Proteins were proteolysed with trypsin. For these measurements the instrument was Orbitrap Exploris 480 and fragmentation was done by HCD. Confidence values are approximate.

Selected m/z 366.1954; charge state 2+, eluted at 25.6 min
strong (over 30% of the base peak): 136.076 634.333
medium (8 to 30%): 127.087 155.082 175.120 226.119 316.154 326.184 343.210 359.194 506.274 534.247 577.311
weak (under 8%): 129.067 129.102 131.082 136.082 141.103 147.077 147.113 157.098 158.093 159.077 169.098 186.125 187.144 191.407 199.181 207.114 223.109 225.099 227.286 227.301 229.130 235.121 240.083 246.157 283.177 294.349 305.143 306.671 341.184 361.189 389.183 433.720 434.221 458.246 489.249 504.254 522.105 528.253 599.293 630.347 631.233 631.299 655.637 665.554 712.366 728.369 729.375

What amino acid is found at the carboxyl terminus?
Arginine (R)

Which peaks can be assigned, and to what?
y1 +R at 175.120 | y2 +A at 246.157 | y3 +P at 343.210 | y4 +Y at 506.274 | y5 +A at 577.311 | y6 +G at 634.333 | b2 +PG at 155.082 | b3 +A at 226.119 | b4 +Y at 389.183 | y1-NH3 at 158.093 | y2-NH3 at 229.130 | y3-NH3 at 326.184 | y4-NH3 at 489.249 | a2 at 127.087 | a4 at 361.189 | int(GA) at 129.067 | int(PA-CO) at 141.103 | int(PA) at 169.098 | immonium Y at 136.076

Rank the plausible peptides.
PGAYPAR (0.99)